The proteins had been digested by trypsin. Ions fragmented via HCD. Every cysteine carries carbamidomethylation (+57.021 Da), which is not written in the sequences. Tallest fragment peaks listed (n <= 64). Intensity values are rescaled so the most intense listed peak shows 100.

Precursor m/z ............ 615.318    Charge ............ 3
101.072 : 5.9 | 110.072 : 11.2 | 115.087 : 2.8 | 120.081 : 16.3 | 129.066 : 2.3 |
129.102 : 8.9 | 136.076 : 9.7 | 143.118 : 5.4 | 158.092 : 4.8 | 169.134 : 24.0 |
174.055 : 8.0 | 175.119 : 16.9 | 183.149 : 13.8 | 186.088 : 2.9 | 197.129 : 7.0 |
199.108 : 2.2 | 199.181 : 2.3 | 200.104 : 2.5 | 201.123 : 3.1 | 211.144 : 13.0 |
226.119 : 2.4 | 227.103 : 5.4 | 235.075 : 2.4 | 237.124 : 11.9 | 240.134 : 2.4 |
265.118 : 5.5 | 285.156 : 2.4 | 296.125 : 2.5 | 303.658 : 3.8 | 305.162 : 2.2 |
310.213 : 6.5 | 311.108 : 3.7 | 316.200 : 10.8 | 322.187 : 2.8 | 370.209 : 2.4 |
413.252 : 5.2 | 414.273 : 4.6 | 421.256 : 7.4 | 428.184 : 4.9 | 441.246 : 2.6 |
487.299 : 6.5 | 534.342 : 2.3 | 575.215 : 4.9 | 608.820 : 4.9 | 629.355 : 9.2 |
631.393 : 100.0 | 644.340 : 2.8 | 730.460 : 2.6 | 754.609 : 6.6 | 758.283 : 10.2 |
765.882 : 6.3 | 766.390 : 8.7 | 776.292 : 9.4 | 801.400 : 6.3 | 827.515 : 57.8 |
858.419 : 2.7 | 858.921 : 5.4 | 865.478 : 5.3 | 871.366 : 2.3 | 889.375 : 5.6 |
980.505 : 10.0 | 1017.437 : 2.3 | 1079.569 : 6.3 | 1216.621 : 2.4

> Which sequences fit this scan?
TYYM(+15.99)SGGLQPVPIVFR
Match confidence: confident

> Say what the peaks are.
101.07 is imm Q; 120.08 is imm F; 136.08 is imm Y; 158.09 is y1-NH3; 169.13 is int(PV-CO); 175.12 is y1; 183.15 is int(PI-CO); 197.13 is int(PV); 211.14 is int(PI); 226.12 is int(QP); 235.08 is int(M(+15.99)S); 237.12 is a2; 265.12 is b2; 305.16 is y2-NH3; 310.21 is int(VPI); 311.11 is int(YM(+15.99)); 316.20 is y5 2+; 322.19 is y2; 421.26 is y3; 428.18 is b3; 534.34 is y4; 575.22 is b4; 631.39 is y5; 730.46 is y6; 758.28 is b7-H2O; 776.29 is b7; 827.52 is y7; 871.37 is b8-H2O; 889.38 is b8; 1017.44 is b9

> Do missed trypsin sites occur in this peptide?
No missed sites.

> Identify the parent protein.
Pyruvate dehydrogenase E1 component subunit beta, mitochondrial (PDHB, P11177, Homo sapiens), residues 130 to 145.

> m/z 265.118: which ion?
m/z: 265.118 | Ion: b2 | Description: the first 2 residues (TY), charge 1+

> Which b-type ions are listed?
b2, b3, b4, b7, b8 and b9.